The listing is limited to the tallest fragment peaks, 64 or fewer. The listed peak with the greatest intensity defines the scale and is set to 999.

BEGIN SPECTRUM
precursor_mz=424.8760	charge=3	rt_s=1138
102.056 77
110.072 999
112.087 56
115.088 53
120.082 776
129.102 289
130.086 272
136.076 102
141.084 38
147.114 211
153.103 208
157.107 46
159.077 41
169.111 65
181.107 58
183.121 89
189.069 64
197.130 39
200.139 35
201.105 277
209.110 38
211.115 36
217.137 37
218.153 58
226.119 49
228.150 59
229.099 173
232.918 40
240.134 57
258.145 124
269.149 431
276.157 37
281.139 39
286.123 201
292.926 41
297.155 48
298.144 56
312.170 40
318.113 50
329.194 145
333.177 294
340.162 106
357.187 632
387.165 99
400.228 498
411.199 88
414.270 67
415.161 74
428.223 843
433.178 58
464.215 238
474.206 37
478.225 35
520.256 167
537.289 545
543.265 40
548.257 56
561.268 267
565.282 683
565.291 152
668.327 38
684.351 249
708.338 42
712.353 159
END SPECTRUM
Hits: {"RAEAHFPMGEK": "very strong"}
Mods: none | Elemental formula: C55H85N17O16S | Precursor error: -1.5 ppm | Precursor neutral mass: 1271.606 Da | Order not shown by the fragments: R1-A2
Marked peaks:
immonium E 102.056
immonium H 110.072
immonium R-NH3 112.087
immonium F 120.082
y1-H2O 129.102
y1-NH3 130.086
y1 147.114
MG internal 189.069
PM-CO internal 201.105
b2-NH3 211.115
b2 228.150
PM internal 229.099
y2-H2O 258.145
y2 276.157
y5^2 281.139
PMG internal 286.123
MGE internal 318.113
a3 329.194
y3 333.177
b3-NH3 340.162
b3 357.187
a4 400.228
b4-NH3 411.199
PMGE internal 415.161
b4 428.223
y4 464.215
a5 537.289
y5-H2O 543.265
b5-NH3 548.257
y5 561.268
b5 565.282
y6 708.338
b6 712.353

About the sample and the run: Material from Corynebacterium glutamicum ATCC 13032 was analysed. Experimental condition: strain: ATCC 13032; genotype: wild type; material: cells; medium: glucose minimal medium; time: late exponential phase; treatment: regular iron; dose: 36 µM iron. The enzyme used for digestion was trypsin. The measurements were made on TripleTOF 6600.